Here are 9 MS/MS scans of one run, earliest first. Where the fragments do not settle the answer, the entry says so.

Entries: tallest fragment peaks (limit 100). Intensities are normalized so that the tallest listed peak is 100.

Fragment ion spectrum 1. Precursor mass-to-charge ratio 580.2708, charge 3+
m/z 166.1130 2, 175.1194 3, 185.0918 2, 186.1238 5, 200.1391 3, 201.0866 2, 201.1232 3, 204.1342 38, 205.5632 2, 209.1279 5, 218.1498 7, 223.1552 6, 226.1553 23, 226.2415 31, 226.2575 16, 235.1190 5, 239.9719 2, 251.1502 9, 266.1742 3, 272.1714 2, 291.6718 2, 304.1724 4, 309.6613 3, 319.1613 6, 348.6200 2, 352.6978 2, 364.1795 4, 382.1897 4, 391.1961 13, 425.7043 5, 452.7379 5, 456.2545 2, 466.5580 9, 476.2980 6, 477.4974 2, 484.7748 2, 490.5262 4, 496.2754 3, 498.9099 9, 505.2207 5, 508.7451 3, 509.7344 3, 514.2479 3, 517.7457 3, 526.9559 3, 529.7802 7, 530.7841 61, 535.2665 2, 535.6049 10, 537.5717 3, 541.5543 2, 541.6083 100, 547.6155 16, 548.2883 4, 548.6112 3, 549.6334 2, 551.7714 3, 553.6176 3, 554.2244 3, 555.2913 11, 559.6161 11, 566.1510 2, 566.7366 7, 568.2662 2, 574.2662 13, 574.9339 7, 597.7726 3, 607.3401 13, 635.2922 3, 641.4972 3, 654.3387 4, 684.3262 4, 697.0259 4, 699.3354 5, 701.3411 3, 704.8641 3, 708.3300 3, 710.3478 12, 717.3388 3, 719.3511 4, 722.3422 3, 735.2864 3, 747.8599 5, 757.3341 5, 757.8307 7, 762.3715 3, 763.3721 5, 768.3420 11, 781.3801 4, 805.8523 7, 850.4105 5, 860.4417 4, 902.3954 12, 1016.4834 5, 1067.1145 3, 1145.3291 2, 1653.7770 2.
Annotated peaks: {"204.1342": "y(2)", "226.1553": "b(2)", "547.6155": "p-H3PO4^3+", "574.2662": "p-H2O^3+", "607.3401": "b(5)", "391.1961": "y(7)^2+", "768.3420": "b(13)^2+", "555.2913": "y(5)", "757.8307": "y(13)^2+ iso1", "566.7366": "y(10)^2+", "805.8523": "y(14)^2+", "476.2980": "b(4)", "319.1613": "y(3)", "757.3341": "y(13)^2+", "747.8599": "b(14)-H3PO4^2+", "850.4105": "y(8)-H3PO4", "425.7043": "y(8)-H3PO4^2+", "186.1238": "y(2)-H2O", "209.1279": "b(2)-NH3", "505.2207": "y(13)^3+", "763.3721": "y(7)-H2O", "382.1897": "y(7)-H2O^2+", "684.3262": "y(6)", "781.3801": "y(7)", "719.3511": "b(13)-H3PO4^2+", "860.4417": "b(8)-H3PO4", "304.1724": "b(5)^2+", "537.5717": "y(14)^3+", "708.3300": "y(13)-H3PO4^2+", "517.7457": "y(10)-H3PO4^2+", "352.6978": "b(6)^2+"}
Candidate: KPHLMPSS[Phospho]PEHVDGK [fairly confident, 95%]

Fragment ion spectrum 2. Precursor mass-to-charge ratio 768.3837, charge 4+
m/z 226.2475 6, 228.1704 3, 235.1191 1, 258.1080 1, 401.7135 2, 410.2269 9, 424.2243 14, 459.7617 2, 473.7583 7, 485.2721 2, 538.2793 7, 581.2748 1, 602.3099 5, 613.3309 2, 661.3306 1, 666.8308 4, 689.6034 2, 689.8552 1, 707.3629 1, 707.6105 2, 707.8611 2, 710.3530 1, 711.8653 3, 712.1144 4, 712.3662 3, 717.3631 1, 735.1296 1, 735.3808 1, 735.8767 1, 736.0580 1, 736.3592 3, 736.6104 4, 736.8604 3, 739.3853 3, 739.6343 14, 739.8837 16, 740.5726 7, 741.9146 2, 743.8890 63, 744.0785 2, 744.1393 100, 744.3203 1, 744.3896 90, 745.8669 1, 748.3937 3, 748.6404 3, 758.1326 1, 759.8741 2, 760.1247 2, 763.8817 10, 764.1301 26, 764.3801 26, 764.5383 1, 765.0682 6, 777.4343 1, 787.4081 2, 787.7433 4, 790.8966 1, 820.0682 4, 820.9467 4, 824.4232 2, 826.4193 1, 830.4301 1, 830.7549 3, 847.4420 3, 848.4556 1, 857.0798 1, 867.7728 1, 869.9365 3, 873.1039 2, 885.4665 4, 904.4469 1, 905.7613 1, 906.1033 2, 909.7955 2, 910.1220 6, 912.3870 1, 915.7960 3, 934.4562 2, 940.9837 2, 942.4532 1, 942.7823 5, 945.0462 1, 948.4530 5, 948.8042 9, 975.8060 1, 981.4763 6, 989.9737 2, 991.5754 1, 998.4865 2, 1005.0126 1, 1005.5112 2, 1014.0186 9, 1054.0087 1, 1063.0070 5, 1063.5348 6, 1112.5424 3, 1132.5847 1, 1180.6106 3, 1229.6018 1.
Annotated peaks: {"744.1393": "p-H3PO4^4+ iso1", "744.3896": "p-H3PO4^4+ iso2", "743.8890": "p-H3PO4^4+", "764.3801": "p-NH3^4+ iso1", "764.1301": "p-NH3^4+", "424.2243": "b(7)^2+", "763.8817": "p-H2O^4+", "1014.0186": "y(19)-H3PO4^2+", "538.2793": "b(9)^2+", "473.7583": "b(8)^2+", "981.4763": "y(26)^3+", "948.4530": "y(25)^3+", "602.3099": "b(10)^2+", "1063.0070": "y(19)^2+", "820.9467": "y(16)-H3PO4^2+", "736.6104": "y(26)^4+ iso1", "666.8308": "b(11)^2+", "820.0682": "y(22)^3+", "885.4665": "y(17)-H3PO4^2+", "847.4420": "b(7)", "736.8604": "b(13)-H2O^2+", "869.9365": "y(16)^2+", "736.3592": "y(26)^4+", "228.1704": "b(2)", "1112.5424": "y(20)^2+", "1180.6106": "y(22)-H3PO4^2+", "830.7549": "b(22)^3+", "613.3309": "b(5)", "906.1033": "y(24)^3+ iso1", "998.4865": "y(18)^2+", "934.4562": "y(17)^2+", "741.9146": "y(14)-H3PO4^2+", "989.9737": "y(18)-NH3^2+", "485.2721": "b(4)", "777.4343": "y(15)-H3PO4^2+", "826.4193": "y(15)^2+", "991.5754": "y(10)-H3PO4", "661.3306": "b(17)^3+", "790.8966": "y(14)^2+", "745.8669": "b(13)^2+", "1054.0087": "y(19)-H2O^2+", "581.2748": "y(5)", "905.7613": "y(24)^3+", "717.3631": "y(13)^2+", "1229.6018": "y(22)^2+", "710.3530": "b(12)^2+"}
Candidate: KVQEQPHVEQESAFSTRPSPARPVS[Phospho]AK [leaning, 75%]; KVQEQPHVEQESAFSTRPS[Phospho]PARPVSAK [doubtful, 20%]

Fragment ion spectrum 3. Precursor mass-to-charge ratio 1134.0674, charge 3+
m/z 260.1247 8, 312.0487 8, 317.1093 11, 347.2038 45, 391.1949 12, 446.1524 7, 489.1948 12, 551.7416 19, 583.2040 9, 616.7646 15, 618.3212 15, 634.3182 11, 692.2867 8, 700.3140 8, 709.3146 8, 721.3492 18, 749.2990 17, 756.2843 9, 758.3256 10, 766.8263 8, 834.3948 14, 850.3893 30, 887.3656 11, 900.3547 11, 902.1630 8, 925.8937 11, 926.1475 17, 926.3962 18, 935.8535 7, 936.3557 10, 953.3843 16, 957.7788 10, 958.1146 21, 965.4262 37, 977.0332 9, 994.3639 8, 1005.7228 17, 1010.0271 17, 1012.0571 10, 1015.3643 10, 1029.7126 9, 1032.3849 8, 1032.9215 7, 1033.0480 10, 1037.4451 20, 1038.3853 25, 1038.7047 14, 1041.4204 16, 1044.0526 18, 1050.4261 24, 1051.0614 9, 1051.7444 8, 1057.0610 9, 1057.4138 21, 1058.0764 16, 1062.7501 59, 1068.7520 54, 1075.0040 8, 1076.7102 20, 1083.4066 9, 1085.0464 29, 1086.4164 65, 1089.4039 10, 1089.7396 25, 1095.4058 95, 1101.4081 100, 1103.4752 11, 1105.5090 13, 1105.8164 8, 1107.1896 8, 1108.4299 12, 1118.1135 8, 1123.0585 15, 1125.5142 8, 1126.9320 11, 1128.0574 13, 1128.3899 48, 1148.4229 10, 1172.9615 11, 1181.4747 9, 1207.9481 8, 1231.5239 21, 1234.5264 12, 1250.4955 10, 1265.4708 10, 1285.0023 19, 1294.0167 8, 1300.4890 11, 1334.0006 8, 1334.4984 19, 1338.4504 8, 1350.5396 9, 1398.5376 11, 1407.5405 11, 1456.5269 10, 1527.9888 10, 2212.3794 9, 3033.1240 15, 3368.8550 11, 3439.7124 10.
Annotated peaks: {"1101.4081": "p-H3PO4^3+", "1128.3899": "p-NH3^3+", "347.2038": "y(3)", "965.4262": "y(9)", "850.3893": "y(8)", "1050.4261": "y(19)^2+", "1231.5239": "y(11)", "1076.7102": "y(28)^3+", "551.7416": "y(10)^2+", "721.3492": "y(7)", "1041.4204": "y(19)-H2O^2+", "953.3843": "y(17)^2+", "1128.0574": "p-H2O^3+", "489.1948": "b(5)", "1172.9615": "y(21)-NH3^2+", "634.3182": "y(6)", "887.3656": "y(16)-NH3^2+", "317.1093": "int SND", "1456.5269": "y(25)^2+", "1181.4747": "y(21)^2+", "766.8263": "y(14)^2+", "700.3140": "y(13)-H2O^2+", "709.3146": "y(13)^2+", "260.1247": "b(3)", "446.1524": "int SNDE"}
Candidate: TASNDES[Phospho]SS[Phospho]FDGHDEEDSVEHDESTADTAR [doubtful, 30%]; TASNDES[Phospho]S[Phospho]SFDGHDEEDSVEHDESTADTAR [doubtful, 30%]; TASNDESS[Phospho]S[Phospho]FDGHDEEDSVEHDESTADTAR [doubtful, 25%]

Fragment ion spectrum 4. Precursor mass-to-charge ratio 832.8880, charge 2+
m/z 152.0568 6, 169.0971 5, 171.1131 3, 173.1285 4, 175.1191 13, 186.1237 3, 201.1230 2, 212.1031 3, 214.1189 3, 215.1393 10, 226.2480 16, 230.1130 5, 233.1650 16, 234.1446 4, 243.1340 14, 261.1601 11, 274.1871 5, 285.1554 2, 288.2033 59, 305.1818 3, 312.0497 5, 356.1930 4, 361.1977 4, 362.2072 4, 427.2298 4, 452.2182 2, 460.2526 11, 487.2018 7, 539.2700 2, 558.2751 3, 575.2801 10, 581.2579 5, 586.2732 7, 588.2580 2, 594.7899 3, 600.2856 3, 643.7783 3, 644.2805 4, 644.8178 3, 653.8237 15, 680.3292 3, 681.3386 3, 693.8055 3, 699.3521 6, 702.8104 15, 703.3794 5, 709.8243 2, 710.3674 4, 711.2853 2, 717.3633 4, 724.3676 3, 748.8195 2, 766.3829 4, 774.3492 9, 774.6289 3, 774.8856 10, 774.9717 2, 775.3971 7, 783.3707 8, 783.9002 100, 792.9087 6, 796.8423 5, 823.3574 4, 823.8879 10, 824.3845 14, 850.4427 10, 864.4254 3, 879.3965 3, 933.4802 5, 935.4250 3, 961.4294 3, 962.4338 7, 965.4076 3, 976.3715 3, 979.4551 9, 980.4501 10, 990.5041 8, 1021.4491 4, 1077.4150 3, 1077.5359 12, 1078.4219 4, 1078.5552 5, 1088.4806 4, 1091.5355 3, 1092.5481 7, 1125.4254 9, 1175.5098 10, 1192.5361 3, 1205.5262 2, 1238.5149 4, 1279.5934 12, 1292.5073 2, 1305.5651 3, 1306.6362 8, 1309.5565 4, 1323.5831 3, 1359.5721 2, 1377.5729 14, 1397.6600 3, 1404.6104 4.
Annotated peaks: {"783.9002": "p-H3PO4^2+", "288.2033": "y(2)", "233.1650": "a(2)", "653.8237": "y(12)-H3PO4^2+", "702.8104": "y(12)^2+", "824.3845": "p-H2O^2+ iso1", "1377.5729": "b(12)", "175.1191": "y(1)", "1077.5359": "y(10)-H3PO4", "1279.5934": "b(12)-H3PO4", "261.1601": "b(2)", "460.2526": "y(4)", "823.8879": "p-H2O^2+", "850.4427": "y(7)", "575.2801": "y(5)", "215.1393": "int LT", "1175.5098": "y(10)", "990.5041": "y(9)-H3PO4", "1306.6362": "y(12)-H3PO4", "703.3794": "y(6)", "933.4802": "y(8)-H3PO4", "230.1130": "int TQ", "710.3674": "y(13)-H3PO4^2+", "362.2072": "b(3)", "644.2805": "y(11)-NH3^2+ iso1", "717.3633": "b(7)-H3PO4", "1088.4806": "y(9)", "1404.6104": "y(12)", "212.1031": "int TQ-H2O", "693.8055": "y(12)-H2O^2+", "643.7783": "y(11)-NH3^2+", "864.4254": "b(8)-H3PO4", "1359.5721": "b(12)-H2O", "1205.5262": "b(10)", "539.2700": "y(10)-H3PO4^2+", "588.2580": "y(10)^2+"}
Candidate: FLTQSGT[Phospho]FKDGDLR [confident, 98%]

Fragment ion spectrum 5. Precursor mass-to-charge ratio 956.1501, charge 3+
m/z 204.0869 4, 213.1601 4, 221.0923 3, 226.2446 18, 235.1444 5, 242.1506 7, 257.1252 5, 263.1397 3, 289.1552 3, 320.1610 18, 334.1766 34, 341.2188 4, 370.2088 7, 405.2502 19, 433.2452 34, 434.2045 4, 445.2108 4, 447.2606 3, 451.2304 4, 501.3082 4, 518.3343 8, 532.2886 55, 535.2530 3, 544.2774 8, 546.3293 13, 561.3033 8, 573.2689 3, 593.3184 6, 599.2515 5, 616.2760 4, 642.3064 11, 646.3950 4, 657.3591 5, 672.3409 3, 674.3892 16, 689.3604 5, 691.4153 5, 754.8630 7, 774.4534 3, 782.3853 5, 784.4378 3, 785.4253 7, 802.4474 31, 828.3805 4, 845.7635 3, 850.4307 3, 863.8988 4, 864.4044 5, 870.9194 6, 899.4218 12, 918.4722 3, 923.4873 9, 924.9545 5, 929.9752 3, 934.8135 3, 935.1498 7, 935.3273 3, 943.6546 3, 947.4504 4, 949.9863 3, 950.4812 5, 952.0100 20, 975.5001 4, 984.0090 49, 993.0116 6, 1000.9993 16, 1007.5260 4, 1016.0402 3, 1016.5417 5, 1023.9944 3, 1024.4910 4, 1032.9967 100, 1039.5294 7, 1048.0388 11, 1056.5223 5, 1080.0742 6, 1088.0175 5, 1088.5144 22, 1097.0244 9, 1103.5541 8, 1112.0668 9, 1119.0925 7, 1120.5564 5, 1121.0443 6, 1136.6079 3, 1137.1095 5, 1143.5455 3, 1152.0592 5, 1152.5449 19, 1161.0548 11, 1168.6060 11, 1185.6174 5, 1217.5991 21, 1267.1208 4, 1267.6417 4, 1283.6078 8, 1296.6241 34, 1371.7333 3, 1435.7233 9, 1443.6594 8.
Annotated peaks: {"1032.9967": "y(18)^2+", "532.2886": "y(4)", "984.0090": "y(18)-H3PO4^2+", "433.2452": "b(4)", "334.1766": "b(3)", "802.4474": "b(7)", "1088.5144": "y(19)-NH3^2+", "1217.5991": "y(21)^2+", "1152.5449": "y(20)-NH3^2+", "405.2502": "a(4)", "320.1610": "int GYV", "1000.9993": "y(18)-CH4SO^2+", "674.3892": "b(6)", "546.3293": "b(5)", "899.4218": "y(15)^2+", "1048.0388": "y(19)-H3PO4^2+", "642.3064": "y(10)^2+", "1168.6060": "y(21)-H3PO4^2+", "1161.0548": "y(20)^2+", "1112.0668": "y(20)-H3PO4^2+", "923.4873": "p-H3PO4^3+", "1097.0244": "y(19)^2+", "518.3343": "a(5)", "1283.6078": "y(10)", "754.8630": "y(12)^2+", "370.2088": "int LQQ", "785.4253": "b(7)-NH3", "242.1506": "int LQ", "935.1498": "p-CH4SO^3+ iso1", "1119.0925": "b(21)-H3PO4^2+", "593.3184": "y(10)-H3PO4^2+", "1016.5417": "b(19)^2+ iso1", "235.1444": "int YV-CO", "257.1252": "int QQ", "1088.0175": "y(19)-H2O^2+", "864.4044": "y(14)^2+ iso1", "657.3591": "b(6)-NH3", "1152.0592": "y(20)-H2O^2+", "1024.4910": "y(18)-NH3^2+", "341.2188": "int VLQ", "646.3950": "a(6)", "828.3805": "y(13)^2+", "1007.5260": "b(19)-NH3^2+", "947.4504": "y(16)-NH3^2+", "213.1601": "int VL", "1267.1208": "y(22)^2+", "863.8988": "y(14)^2+", "263.1397": "int YV", "850.4307": "y(15)-H3PO4^2+", "934.8135": "p-CH4SO^3+", "774.4534": "a(7)", "1023.9944": "y(18)-H2O^2+", "1016.0402": "b(19)^2+", "221.0923": "int GY", "784.4378": "b(7)-H2O"}
Candidate: IGYVLQQPGLAAM[Oxidation]PQPPPRHS[Phospho]PPYR [confident, 99%]

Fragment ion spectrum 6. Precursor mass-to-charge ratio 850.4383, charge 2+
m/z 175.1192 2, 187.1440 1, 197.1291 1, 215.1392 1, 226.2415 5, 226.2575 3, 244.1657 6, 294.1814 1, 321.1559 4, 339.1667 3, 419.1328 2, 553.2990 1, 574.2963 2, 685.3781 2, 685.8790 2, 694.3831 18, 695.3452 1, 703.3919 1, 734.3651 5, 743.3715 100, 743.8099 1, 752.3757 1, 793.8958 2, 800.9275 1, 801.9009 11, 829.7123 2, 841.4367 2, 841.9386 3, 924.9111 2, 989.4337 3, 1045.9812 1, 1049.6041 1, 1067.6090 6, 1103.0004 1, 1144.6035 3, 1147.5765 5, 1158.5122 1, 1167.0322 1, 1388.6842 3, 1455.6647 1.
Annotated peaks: {"743.3715": "y(15)^2+", "694.3831": "y(15)-H3PO4^2+", "244.1657": "y(2)", "734.3651": "y(15)-H2O^2+", "1147.5765": "y(11)", "339.1667": "int PPGS", "1388.6842": "y(14)", "841.9386": "p-H2O^2+ iso1", "841.4367": "p-H2O^2+", "793.8958": "y(16)^2+", "574.2963": "y(11)^2+", "1049.6041": "y(11)-H3PO4", "187.1440": "a(2)", "215.1392": "b(2)", "553.2990": "b(6)", "294.1814": "b(3)-H2O", "197.1291": "b(2)-H2O"}
Candidate: LTPPGSPPILSASGT[Phospho]PK [tentative, 45%]; LTPPGSPPILS[Phospho]ASGTPK [doubtful, 25%]; LTPPGSPPILSAS[Phospho]GTPK [doubtful, 20%]

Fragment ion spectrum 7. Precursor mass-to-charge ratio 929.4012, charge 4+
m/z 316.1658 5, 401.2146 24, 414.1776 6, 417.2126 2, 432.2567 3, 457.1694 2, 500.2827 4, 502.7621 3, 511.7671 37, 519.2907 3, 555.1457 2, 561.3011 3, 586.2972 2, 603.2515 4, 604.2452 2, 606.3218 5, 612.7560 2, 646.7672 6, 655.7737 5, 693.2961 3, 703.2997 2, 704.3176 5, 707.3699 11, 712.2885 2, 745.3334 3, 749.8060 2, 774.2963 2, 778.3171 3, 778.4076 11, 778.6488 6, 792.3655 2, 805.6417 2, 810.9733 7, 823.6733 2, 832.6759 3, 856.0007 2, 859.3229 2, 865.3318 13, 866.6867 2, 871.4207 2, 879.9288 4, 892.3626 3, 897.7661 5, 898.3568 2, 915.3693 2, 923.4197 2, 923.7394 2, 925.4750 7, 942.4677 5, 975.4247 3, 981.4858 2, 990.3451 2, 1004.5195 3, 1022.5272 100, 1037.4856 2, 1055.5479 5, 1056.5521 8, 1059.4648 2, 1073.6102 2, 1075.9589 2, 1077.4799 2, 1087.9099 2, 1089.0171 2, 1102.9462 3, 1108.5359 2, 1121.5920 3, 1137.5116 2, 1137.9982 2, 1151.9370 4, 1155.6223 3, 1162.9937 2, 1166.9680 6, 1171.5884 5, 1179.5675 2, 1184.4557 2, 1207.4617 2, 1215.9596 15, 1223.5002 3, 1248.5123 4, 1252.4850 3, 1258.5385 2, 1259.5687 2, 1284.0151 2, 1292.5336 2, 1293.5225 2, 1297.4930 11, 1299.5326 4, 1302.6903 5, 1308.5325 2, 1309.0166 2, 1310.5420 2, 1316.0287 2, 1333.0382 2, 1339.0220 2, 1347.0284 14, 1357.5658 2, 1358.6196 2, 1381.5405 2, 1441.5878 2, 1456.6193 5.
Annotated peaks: {"1022.5272": "y(10)", "511.7671": "y(10)^2+", "1215.9596": "b(23)^2+", "1347.0284": "b(25)^2+", "865.3318": "b(24)^3+", "778.4076": "y(8)", "1297.4930": "b(24)^2+", "707.3699": "y(7)", "810.9733": "b(23)^3+", "925.4750": "y(9)", "414.1776": "b(3)", "646.7672": "b(11)-H2O^2+", "1166.9680": "b(23)-H3PO4^2+", "655.7737": "b(11)^2+", "606.3218": "y(6)", "316.1658": "int PFA", "1248.5123": "b(24)-H3PO4^2+", "603.2515": "b(10)-H2O^2+", "1151.9370": "b(22)^2+", "1004.5195": "y(10)-H2O", "1121.5920": "y(11)", "519.2907": "y(5)", "778.3171": "b(14)^2+", "975.4247": "b(8)", "1223.5002": "b(10)", "745.3334": "b(6)", "561.3011": "y(11)^2+", "432.2567": "y(4)", "502.7621": "y(10)-H2O^2+", "1102.9462": "b(22)-H3PO4^2+", "1441.5878": "b(12)", "1310.5420": "b(11)", "898.3568": "b(25)^3+", "712.2885": "b(12)-H2O^2+", "1087.9099": "b(21)^2+", "1137.5116": "y(23)^2+", "749.8060": "b(13)^2+", "1207.4617": "b(23)-NH3^2+", "1292.5336": "b(11)-H2O", "417.2126": "int PFAT"}
Candidate: [Acetyl]-AYHPAYTETM[Oxidation]SMGGGSS[Phospho]HGGGQQYVPFATSSGSLR [tentative, 50%]; [Acetyl]-AYHPAYTETM[Oxidation]SMGGGS[Phospho]SHGGGQQYVPFATSSGSLR [tentative, 45%]

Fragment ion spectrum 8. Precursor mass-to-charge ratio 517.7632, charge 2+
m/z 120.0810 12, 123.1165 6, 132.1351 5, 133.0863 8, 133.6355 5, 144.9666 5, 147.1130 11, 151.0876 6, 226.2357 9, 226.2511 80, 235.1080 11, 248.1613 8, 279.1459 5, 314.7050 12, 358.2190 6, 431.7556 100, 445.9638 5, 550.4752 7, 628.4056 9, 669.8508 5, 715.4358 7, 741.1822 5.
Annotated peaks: none made
Candidate: unassigned

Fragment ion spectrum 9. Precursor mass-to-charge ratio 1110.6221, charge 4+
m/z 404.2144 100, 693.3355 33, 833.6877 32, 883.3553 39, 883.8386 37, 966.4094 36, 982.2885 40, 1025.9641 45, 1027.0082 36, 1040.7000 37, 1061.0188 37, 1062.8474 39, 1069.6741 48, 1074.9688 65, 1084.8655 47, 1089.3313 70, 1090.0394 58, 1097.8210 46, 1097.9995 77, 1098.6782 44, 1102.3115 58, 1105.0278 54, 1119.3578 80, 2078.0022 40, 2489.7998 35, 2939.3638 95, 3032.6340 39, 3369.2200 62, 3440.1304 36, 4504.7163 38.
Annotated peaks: none made
Candidate: no confident match

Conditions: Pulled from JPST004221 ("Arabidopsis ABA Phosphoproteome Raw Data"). Sample: Arabidopsis thaliana. Conditions of this sample: strain: Col-0; genotype: wild type; material: shoot; treatment: abscisic acid (ABA); dose: 50 µM; time: 90 min; extract: phosphopeptide enrichment (HAMMOC). Enzyme used for proteolysis: trypsin. MS2 spectra: HCD, acquired on Q Exactive.